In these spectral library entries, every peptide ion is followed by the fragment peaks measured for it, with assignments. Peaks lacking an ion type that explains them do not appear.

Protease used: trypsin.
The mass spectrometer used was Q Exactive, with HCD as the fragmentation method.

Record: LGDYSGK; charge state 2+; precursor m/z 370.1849
60.045	2	imm. S
84.081	12	imm. K-NH3
86.097	100	imm. L/I
129.102	12	y1-H2O+
130.086	4	y1-NH3+
136.076	13	imm. Y
143.118	17	a2+
147.113	7	y1+
171.113	9	b2+
186.124	2	y2-H2O+
204.134	8	y2+
251.102	2	internal YS
291.165	8	y3+
454.230	8	y4+
569.256	8	y5+
626.277	26	y6+
Estimated probability: 99%

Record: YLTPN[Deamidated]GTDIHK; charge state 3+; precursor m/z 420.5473
110.072	13	imm. H
129.102	28	y1-H2O+
130.086	10	y1-NH3+
136.076	100	imm. Y
147.113	21	y1+
213.087	6	internal PN[Deamidated]
249.160	37	a2+
277.155	12	b2+
284.172	8	y2+
397.258	6	y3+
432.713	10	y8-H2O++
441.719	35	y8++
492.241	6	y9++
512.281	6	y4+
670.351	6	y6+
785.377	14	y7+
Estimated probability: 99%